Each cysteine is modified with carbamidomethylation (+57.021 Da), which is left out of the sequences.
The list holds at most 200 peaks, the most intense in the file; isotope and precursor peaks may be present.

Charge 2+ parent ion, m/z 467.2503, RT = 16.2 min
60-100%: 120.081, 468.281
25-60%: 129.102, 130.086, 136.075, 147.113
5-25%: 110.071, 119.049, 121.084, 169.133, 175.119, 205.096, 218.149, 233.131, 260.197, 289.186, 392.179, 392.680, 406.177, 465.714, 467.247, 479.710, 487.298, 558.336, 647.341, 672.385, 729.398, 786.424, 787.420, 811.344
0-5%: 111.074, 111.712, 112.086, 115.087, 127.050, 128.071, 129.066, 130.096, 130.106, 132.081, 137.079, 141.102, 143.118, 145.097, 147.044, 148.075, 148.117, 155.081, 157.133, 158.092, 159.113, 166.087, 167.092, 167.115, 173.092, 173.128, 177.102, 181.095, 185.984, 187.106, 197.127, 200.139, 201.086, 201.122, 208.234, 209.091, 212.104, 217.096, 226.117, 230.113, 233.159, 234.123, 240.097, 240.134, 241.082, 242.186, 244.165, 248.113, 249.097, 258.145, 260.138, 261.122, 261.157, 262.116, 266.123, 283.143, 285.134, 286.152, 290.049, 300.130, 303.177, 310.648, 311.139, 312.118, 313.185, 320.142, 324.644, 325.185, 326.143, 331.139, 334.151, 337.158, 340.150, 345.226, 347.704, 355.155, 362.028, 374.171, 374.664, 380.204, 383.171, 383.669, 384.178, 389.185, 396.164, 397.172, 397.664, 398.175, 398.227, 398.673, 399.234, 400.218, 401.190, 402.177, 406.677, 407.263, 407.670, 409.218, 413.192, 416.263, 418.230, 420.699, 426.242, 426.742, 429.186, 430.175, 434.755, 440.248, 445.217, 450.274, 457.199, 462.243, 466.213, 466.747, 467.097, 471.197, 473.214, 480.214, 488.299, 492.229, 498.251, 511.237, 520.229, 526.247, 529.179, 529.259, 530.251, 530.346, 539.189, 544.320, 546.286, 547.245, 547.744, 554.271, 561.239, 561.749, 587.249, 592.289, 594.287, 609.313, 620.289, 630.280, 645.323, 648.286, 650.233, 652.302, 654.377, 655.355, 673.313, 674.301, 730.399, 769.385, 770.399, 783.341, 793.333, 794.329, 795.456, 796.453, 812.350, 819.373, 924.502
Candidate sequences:
1. FGGNAALQR: 99%
Modifications: none | Theoretical neutral mass: 932.4828 Da | Intensity explained: 22% | Bonds covered: 8 of 8 | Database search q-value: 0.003 | Stretches of unproven order: none
Ion assignments: 112.086 Imm-R-NH3; 120.081 Imm-F; 121.084 Imm-F isotope; 158.092 y1-NH3+; 175.119 y1+; 177.102 a2+; 205.096 b2+; 234.123 a3+; 262.116 b3+; 286.152 y2-NH3+; 300.130 internal GGNA; 303.177 y2+; 313.185 internal ALQ; 416.263 y3+; 429.186 b5-H2O+; 430.175 b5-NH3+; 467.247 p++; 487.298 y4+; 488.299 y4+ isotope; 558.336 y5+; 655.355 y6-NH3+; 672.385 y6+; 729.398 y7+; 730.399 y7+ isotope; 769.385 y8-NH3+; 786.424 y8+

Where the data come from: Enzyme: trypsin. MS instrument: Q Exactive | fragmentation: HCD.